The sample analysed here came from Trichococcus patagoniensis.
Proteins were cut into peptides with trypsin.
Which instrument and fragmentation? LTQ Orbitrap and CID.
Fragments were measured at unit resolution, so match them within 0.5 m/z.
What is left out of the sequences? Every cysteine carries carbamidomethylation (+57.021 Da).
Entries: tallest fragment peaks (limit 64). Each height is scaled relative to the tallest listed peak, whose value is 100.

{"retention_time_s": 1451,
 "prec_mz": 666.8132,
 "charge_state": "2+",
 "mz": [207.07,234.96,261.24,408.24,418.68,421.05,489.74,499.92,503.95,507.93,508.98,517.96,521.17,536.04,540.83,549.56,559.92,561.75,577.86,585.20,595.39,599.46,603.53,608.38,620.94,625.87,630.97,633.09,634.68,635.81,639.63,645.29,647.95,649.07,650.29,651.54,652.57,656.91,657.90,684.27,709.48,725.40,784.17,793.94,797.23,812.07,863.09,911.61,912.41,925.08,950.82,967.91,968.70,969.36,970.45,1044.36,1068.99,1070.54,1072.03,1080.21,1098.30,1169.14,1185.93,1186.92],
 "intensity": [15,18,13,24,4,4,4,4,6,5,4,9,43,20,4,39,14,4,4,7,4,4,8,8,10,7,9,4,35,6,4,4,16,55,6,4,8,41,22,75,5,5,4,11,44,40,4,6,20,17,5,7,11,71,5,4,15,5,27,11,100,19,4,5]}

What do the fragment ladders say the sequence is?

In neutral form, the 2+ precursor at m/z 666.8132 has a mass of 1331.612 Da.

y series (read from the C-terminus; start 19.018, water plus a proton):
y2 261.24: +242.22 = a gap that fits E + L/I, or K/Q + N (order open)
y3 408.24: +147.00 = a mass that would fit F, or M(+15.99)
y4 521.17: +112.93 = L/I
y5 684.27: +163.10 = Y
y6 797.23: +112.96 = L/I
y7 912.41: +115.18 = D
y8 969.36: +56.95 = G
y9 1098.30: +128.94 = E
Going from the last y ion to the whole peptide (MH+): 234.32 = a gap that fits A + Y, or F + S, or H + P, or M(+15.99) + S (order open)

b ladder (N-terminus first), start = proton (1.007):
b2 234.96: +233.95 = a gap that fits A + Y, or F + S, or H + P, or M(+15.99) + S (order open)
b(n) 421.05: +186.09 = a gap that fits W, or A + D, or E + G, or S + V (order open)
b(n) 536.04: +114.99 = D
b(n) 649.07: +113.03 = L/I
b(n) 812.07: +163.00 = Y
b(n) 925.08: +113.01 = L/I
The whole peptide (MH+ - H2O) lies 389.53 above the last b ion, matching a stretch that the mass alone does not identify

The steps fix (233.95 Da)EGDLYL(147.00 Da)(242.22 Da), where a mass stands for residues that they leave open. L is written for L/I.

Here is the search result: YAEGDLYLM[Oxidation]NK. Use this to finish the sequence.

233.95 = YA (calculated 234.100)
147.00 = M[Oxidation] (calculated 147.035)
242.22 = NK (calculated 242.138)
The peptide's calculated mass is 1331.607 Da.

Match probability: 99%
Explained peaks:
* 1098.30 = y9
* 684.27 = y5
* 969.36 = y8
* 649.07 = b6
* 797.23 = y6
* 521.17 = y4
* 812.07 = b7
* 549.56 = y9^2
* 408.24 = y3
* 536.04 = b5
* 912.41 = y7
* 1169.14 = y10 or b10-NH3
* 234.96 = b2
* 925.08 = b8
* 207.07 = a2
* 261.24 = y2
* 1080.21 = y9-H2O
* 517.96 = b5-H2O
* 630.97 = b6-H2O
* 585.20 = y10^2
* 970.45 = y8 isotope
* 784.17 = a7
* 1044.36 = a9
* 421.05 = b4